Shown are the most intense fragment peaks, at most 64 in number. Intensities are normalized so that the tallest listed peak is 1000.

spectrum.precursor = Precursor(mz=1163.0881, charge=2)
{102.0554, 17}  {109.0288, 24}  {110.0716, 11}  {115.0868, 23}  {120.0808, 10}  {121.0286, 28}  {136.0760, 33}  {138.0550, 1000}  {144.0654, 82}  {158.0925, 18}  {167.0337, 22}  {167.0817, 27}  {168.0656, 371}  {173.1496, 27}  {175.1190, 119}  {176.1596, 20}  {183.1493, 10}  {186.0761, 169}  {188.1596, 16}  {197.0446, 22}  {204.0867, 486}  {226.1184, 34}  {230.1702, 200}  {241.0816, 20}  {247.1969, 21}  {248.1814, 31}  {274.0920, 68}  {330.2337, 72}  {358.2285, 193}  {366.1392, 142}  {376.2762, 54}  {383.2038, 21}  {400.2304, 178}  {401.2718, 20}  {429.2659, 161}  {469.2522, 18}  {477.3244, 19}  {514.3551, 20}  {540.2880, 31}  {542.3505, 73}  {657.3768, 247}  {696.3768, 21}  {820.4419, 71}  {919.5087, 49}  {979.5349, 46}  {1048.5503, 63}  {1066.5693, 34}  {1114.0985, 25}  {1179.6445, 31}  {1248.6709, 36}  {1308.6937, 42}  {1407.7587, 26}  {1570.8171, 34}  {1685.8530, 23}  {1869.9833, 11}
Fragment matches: 175.1190 [y1]; 400.2304 [y3]; 358.2285 [b1]; 429.2659 [b2]; 542.3505 [b3]; 657.3768 [b4]; 820.4419 [b5]; 919.5087 [b6]; 1048.5503 [b7]; 1248.6709 [b9]; 158.0925 [y1-17]; 383.2038 [y3-17]; 469.2522 [y4-98]; 540.2880 [y5-98]; 979.5349 [y9-98]; 1066.5693 [y10-98]; 1179.6445 [y11-98]; 1308.6937 [y12-98]; 1407.7587 [y13-98]; 1570.8171 [y14-98]; 1685.8530 [y15-98]; 1869.9833 [y17-98]; 330.2337 [a1]; 401.2718 [a2]; 514.3551 [a3]; 1114.0985 [precursor-98^2+]; 102.0554 [imm E]; 136.0760 [imm Y]; 230.1702 [whole tag]
Best hit: [+229.1629]-QALDYVELSPLTQAS[+79.9663]PQR
P(correct): 98%
PTMs: a TMT 6/10/11-plex tag on the N-terminus and phosphorylation on S15
Precursor mass error: +0.0 ppm
Explained intensity: 41%
Backbone bonds with an ion: 10 of 17
Taxon: Homo sapiens

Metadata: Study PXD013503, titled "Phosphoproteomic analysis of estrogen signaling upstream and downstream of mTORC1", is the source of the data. Organism: Homo sapiens. Experimental condition: strain: MCF-7; material: cells; mixed conditions: estrogen; estrogen plus rapamycin. Mass spectrometer used: Q Exactive.